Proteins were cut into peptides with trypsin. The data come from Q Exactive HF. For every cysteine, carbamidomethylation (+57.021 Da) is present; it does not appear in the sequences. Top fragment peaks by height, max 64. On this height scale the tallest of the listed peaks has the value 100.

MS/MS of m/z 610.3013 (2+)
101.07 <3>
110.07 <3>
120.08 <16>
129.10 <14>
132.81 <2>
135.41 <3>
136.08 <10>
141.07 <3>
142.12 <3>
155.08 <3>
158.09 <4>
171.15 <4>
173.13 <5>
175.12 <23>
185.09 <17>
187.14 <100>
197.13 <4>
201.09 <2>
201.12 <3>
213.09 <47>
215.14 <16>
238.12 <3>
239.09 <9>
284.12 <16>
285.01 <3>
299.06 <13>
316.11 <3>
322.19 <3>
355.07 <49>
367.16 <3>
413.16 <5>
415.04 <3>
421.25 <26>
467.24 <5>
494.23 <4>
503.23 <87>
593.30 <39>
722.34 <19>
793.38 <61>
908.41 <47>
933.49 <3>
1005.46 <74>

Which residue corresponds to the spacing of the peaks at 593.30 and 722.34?
A residue mass of 129.04, that of glutamate (E), matches the observed gap of 129.04.

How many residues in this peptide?
11 amino acid residues.

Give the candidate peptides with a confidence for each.
TLPDAEGDVFR (prob. 0.99)

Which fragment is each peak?
187.14 → a2
503.23 → y9 2+
1005.46 → y9
793.38 → y7
213.09 → int PD
908.41 → y8
593.30 → y5
421.25 → y3
175.12 → y1
722.34 → y6
185.09 → int PD-CO
284.12 → int PDA
120.08 → Imm-F
215.14 → b2
413.16 → int PDAE
158.09 → y1-NH3
494.23 → y9-H2O 2+
197.13 → b2-H2O
322.19 → y2
316.11 → int DAE
201.09 → int AE

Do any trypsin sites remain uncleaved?
No.

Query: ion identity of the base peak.
m/z 187.14 is assigned as a2, that is, the first 2 residues (TL), charge 1+, minus CO.

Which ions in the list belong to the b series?
b2.

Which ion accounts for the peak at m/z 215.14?
The peak at m/z 215.14 belongs to b2, i.e. the first 2 residues (TL), charge 1+.